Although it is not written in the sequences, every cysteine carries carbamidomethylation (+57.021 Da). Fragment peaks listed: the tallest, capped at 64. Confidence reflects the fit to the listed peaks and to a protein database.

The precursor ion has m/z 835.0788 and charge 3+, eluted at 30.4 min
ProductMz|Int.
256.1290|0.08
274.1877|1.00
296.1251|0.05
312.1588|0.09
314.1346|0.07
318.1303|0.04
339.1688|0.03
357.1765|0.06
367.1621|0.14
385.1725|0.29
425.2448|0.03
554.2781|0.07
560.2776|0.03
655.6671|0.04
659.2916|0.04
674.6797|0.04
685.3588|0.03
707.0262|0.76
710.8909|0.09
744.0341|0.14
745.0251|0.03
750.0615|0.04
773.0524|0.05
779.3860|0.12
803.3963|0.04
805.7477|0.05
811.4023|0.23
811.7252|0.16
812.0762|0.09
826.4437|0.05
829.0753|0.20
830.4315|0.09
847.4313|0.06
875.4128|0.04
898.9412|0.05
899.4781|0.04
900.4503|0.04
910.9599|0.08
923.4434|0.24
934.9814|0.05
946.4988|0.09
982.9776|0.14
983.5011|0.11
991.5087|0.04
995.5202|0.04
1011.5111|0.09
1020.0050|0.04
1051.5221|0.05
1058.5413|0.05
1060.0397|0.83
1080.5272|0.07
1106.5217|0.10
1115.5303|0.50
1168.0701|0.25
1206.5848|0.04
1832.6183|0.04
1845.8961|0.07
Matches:
1. APSEPGPAHDLAMALLEREEDVR, probability 90%
Molecular formula: C106H171N31O37S | Calculated monoisotopic mass: 2502.2173 Da | Precursor mass error: -1.1 ppm | Matched intensity: 56% | Bond coverage: 9 of 22 | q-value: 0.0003 | Protein: Conserved domain protein (MXAN_4194, Q1D4Q4)
What each peak is:
b3: 256.13
y2: 274.19
int(PSE-H2O): 296.13
int(PSE): 314.13
a4: 357.18
b4-H2O: 367.16
b4: 385.17
y6: 803.40
y22^3: 811.40
precursor-H2O^3: 829.08
y14^2: 830.43
y15^2: 898.94
y18^2: 1011.51
y19-NH3^2: 1051.52
y19^2: 1060.04
b21-H2O^2: 1106.52
b21^2: 1115.53
y21^2: 1168.07

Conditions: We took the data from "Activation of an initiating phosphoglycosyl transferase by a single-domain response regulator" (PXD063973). The origin of the sample is Myxococcus xanthus DK 1622. Conditions of this sample: strain: DK1622 background; material: cells. Digest: trypsin. Fragmentation by HCD; spectra measured on Orbitrap Exploris 480.